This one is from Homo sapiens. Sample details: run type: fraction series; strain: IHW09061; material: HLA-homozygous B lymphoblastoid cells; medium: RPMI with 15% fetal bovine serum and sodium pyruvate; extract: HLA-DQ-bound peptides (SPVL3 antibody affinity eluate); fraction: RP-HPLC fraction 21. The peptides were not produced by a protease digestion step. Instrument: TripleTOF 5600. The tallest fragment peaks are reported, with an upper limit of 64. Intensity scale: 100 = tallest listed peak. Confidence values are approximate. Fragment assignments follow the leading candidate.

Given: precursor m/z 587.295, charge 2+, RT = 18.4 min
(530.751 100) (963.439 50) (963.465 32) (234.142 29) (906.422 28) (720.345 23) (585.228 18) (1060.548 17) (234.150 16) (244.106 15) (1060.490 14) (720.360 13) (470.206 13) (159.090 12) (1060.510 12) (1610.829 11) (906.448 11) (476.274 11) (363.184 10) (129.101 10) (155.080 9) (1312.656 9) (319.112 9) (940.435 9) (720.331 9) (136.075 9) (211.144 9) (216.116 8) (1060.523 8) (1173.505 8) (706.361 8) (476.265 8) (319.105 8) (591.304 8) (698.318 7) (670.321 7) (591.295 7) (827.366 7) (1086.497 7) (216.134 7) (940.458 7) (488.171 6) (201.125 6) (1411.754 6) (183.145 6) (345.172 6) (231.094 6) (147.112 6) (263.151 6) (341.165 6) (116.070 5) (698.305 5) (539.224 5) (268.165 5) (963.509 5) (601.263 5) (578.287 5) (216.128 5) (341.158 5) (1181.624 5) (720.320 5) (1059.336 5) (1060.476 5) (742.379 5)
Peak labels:
* 147.11 = y1
* 234.14 = y2
* 363.18 = y3
* 476.27 = y4
* 591.30 = y5
* 720.35 = y6
* 906.42 = y7
* 963.44 = y8
* 1060.49 = y9
* 530.75 = y9^2
* 211.14 = b2
* 268.17 = b3
* 698.32 = b6
* 940.44 = b8
* 129.10 = y1-18
* 216.13 = y2-18
* 345.17 = y3-18
* 183.15 = a2
* 670.32 = a6
* 578.29 = parent-18^2
* 155.08 = internal PG
* 216.12 = internal GW-28
* 244.11 = internal GW
* 341.16 = internal PGW
* 470.21 = internal PGWE
* 488.17 = internal GWED
* 585.23 = internal PGWED
* 159.09 = imm W
Shortlist:
* LPGWEDIESK: confident, 99%
Modifications: none | Share of listed intensity explained: 59% | Cleavages seen: 9 of 9 | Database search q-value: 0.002 | Measured neutral mass: 1172.575 Da | Stretches of unproven order: none